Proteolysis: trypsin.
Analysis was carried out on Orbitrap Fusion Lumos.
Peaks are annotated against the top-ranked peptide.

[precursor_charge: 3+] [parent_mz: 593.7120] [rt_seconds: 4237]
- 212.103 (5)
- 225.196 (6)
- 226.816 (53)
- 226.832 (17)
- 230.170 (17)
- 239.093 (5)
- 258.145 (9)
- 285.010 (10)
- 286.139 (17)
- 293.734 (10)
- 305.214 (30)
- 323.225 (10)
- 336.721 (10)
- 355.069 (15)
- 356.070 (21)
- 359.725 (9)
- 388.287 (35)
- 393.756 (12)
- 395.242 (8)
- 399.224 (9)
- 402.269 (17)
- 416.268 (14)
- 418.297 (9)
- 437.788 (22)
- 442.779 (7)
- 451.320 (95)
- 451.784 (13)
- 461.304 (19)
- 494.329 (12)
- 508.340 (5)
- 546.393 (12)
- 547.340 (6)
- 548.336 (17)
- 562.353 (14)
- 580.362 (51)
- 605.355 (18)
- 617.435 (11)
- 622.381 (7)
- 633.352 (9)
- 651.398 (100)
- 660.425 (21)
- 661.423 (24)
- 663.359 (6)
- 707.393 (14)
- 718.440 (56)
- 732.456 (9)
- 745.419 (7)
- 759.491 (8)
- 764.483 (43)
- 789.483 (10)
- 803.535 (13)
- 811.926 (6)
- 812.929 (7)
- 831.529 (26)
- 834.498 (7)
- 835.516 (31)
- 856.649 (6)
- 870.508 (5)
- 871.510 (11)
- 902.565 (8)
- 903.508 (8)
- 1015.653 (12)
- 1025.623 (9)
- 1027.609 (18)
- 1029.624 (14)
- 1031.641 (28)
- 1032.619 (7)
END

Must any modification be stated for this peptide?
Yes, a TMTpro tag on K2 and a TMTpro tag on K11.

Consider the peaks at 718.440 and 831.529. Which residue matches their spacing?
The residue mass of leucine or isoleucine (L/I) is 113.084, which matches the gap of 113.089.

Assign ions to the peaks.
DGL internal = 286.139, whole tag = 305.214, b4++ = 359.725, DGLL internal = 399.224, b5++ = 416.268, y1 = 451.320, b2 = 546.393, K(tmtpro)D internal = 548.336, y2-H2O = 562.353, y2 = 580.362, K(tmtpro)DG internal = 605.355, y3 = 651.398, b3 = 661.423, b4 = 718.440, y4 = 764.483, a5 = 803.535, b5 = 831.529, y5 = 835.516, b7 = 1015.653

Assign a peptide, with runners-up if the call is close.
LK(tmtpro)DGLLAIAEK(tmtpro)
Estimated confidence: 0.99

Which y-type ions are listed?
y1, y2, y3, y4 and y5.